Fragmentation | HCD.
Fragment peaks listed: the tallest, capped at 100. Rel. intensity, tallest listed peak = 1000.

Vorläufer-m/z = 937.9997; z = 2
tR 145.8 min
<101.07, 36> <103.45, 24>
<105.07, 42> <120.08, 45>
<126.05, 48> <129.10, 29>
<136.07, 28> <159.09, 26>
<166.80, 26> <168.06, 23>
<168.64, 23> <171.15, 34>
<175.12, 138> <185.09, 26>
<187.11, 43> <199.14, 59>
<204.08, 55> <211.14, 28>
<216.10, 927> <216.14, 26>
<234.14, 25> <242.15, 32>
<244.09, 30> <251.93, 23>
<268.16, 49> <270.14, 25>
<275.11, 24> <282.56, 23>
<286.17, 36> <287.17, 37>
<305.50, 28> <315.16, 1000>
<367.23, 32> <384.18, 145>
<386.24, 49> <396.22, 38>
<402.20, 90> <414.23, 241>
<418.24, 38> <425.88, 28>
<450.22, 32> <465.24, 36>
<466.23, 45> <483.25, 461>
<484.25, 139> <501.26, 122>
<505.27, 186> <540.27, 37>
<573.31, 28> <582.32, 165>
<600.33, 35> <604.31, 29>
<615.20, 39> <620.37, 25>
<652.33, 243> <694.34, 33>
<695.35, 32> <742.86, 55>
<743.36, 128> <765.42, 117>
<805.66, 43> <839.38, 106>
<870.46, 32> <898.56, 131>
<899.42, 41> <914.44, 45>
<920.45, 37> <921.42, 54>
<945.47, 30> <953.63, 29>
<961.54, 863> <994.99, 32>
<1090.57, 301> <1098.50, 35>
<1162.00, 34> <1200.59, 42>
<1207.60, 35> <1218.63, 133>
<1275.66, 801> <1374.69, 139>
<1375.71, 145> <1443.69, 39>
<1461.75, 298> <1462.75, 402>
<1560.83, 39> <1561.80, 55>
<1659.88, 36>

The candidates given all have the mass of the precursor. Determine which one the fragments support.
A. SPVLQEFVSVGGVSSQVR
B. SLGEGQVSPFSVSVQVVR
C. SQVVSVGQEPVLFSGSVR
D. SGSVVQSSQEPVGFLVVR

C, that is, SQVVSVGQEPVLFSGSVR. Matching the b and y ions to the spectrum gives 2 for A, 2 for B, 18 for C and 1 for D.

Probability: 0.99
Assigned peaks: 315.16 is b3, 216.10 is b2, 961.54 is y9, 1275.66 is y12, 483.25 is b5-H2O, 1462.75 is y14 isotope, 1090.57 is y10, 1461.75 is y14, 652.33 is y6, 414.23 is b4, 505.27 is y5, 582.32 is b6-H2O, 175.12 is y1, 1218.63 is y11, 501.26 is b5, 765.42 is y7, 199.14 is int VV, 268.16 is int VVS-H2O, 386.24 is a4, 914.44 is b9, 120.08 is F immonium, 187.11 is int VS, 1560.83 is y15, 396.22 is b4-H2O, 418.24 is y4, 287.17 is a3, 1659.88 is y16, 101.07 is Q immonium, 286.17 is int VVS, 600.33 is b6, 171.15 is int VV-CO